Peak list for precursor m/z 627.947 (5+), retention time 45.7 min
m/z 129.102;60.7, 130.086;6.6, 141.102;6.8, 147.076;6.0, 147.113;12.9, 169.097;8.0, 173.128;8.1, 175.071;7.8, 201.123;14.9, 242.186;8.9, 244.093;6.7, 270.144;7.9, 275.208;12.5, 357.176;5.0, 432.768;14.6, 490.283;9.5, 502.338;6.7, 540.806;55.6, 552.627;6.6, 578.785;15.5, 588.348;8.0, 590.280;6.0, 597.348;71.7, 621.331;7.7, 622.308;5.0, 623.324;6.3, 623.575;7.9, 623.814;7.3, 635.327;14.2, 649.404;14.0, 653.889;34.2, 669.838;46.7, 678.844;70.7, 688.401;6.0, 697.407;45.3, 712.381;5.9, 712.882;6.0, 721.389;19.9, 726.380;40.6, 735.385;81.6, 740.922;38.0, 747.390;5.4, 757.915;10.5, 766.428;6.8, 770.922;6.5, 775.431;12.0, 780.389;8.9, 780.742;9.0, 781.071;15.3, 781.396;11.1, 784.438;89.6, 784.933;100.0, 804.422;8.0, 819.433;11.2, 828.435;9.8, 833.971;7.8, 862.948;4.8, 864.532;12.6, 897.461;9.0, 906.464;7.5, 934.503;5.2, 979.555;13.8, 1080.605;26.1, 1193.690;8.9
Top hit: LKDLGDVYHDISLVSSSLLTDSKFGGLKK
Est. probability: 0.99
Calculated monoisotopic mass: 3134.6863 Da
Bond coverage: 17 of 28
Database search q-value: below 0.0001
Observed mass: 3134.699 Da
Stretches of unproven order: L1-K2, D3-D10, S22-K23, G25-L27
Marked peaks:
y1	147.11
y2	275.21
y5	502.34
y6	649.40
y8	864.53
y8²⁺	432.77
y9	979.56
y9²⁺	490.28
y10	1080.61
y10²⁺	540.81
y11	1193.69
y11²⁺	597.35
y12²⁺	653.89
y13²⁺	697.41
y14²⁺	740.92
y15²⁺	784.44
y16²⁺	833.97
b2	242.19
b10²⁺	578.79
b11²⁺	635.33
b12²⁺	678.84
b13²⁺	735.39
b15²⁺	828.44
b15³⁺	552.63
y1-H2O	129.10
y1-NH3	130.09
y11-H2O²⁺	588.35
y13-H2O²⁺	688.40
y15-H2O²⁺	775.43
b12-H2O²⁺	669.84
b13-H2O²⁺	726.38
b15-H2O²⁺	819.43
b16-H2O²⁺	862.95
b17-H2O²⁺	906.46
int(SS-CO)	147.08
int(IS-CO)	173.13
int(SS)	175.07
int(IS)	201.12

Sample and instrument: The biological source of the sample is Akkermansia muciniphila ATCC BAA-835. Sample conditions: strain: MucT (ATCC BAA-835); material: cells; medium: basal medium; treatment: vehicle control; time: 21 h. Protease: trypsin. Run on Orbitrap Exploris 480, fragmented with HCD.